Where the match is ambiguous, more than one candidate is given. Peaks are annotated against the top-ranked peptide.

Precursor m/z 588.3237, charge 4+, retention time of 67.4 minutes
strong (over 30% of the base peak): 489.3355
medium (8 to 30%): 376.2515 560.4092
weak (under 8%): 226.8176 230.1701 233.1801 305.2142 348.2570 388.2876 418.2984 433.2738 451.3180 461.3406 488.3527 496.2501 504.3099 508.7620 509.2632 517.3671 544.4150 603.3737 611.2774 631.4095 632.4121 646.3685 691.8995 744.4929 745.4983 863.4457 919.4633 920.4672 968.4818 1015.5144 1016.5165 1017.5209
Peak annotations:
496.2501	y4
611.2774	y5
968.4818	y8
433.2738	b1
504.3099	b2
603.3737	b3
691.8995	b7++
305.2142	intact tag
Assignment: [TMTpro]-QAVTMDK[TMTpro]PFLN[Deamidated]AYSR (fairly high, 85%) / another sequence or form (very low, 15%)
Chemical formula: C93[13C]14H170N22[15N]4O30S
Calculated monoisotopic mass: 2349.2648 Da
Error: +0.4 ppm
Cleavages seen: 6 of 14
Order not shown by the fragments: T4-K7, P8-L10, A12-R15

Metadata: Digestion was done with trypsin. MS/MS acquired on Orbitrap Fusion Lumos.